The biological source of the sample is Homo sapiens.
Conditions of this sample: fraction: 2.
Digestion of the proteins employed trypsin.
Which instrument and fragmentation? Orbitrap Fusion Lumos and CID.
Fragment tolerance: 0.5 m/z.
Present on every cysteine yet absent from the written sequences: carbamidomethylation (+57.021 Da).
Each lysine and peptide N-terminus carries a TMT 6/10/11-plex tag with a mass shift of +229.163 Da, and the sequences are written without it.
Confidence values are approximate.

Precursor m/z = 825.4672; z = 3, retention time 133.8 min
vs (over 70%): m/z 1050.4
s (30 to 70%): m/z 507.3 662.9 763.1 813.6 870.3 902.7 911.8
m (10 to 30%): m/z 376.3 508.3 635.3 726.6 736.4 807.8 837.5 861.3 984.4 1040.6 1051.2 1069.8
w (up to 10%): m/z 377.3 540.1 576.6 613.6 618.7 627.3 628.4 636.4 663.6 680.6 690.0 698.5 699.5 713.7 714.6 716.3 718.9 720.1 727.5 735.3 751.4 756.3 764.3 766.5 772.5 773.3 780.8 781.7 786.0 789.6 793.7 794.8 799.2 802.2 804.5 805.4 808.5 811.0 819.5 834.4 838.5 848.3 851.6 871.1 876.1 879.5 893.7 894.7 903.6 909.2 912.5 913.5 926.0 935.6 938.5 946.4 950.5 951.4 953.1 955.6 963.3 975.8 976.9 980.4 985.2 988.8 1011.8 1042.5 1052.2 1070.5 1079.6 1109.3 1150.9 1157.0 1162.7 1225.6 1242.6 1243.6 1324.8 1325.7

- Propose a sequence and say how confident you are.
  GLGGLVWQGQVAELTTQMK (confidence 99%)

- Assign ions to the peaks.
  y1 376.3
y2 507.3
y3 635.3
y4 736.4
y5 837.5
y6 950.5
b6 726.6
b7 912.5
b8 1040.6
b10 1225.6
b11 1324.8
b11^2 662.9
b13^2 763.1
b15^2 870.3
b17^2 984.4
b18^2 1050.4
b15-18^2 861.3
b16-18^2 911.8
y1 13C 377.3
y2 13C 508.3
y3 13C 636.4
b6 13C 727.5
y5 13C 838.5
b7 13C 913.5
y6 13C 951.4

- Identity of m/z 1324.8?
  The ion observed at m/z 1324.8 is b11. It represents the first 11 residues (GLGGLVWQGQV), charge 1+.

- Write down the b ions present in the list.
  b6, b7, b8, b10, b11, b13, b15, b17 and b18.

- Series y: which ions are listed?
  y1, y2, y3, y4, y5 and y6.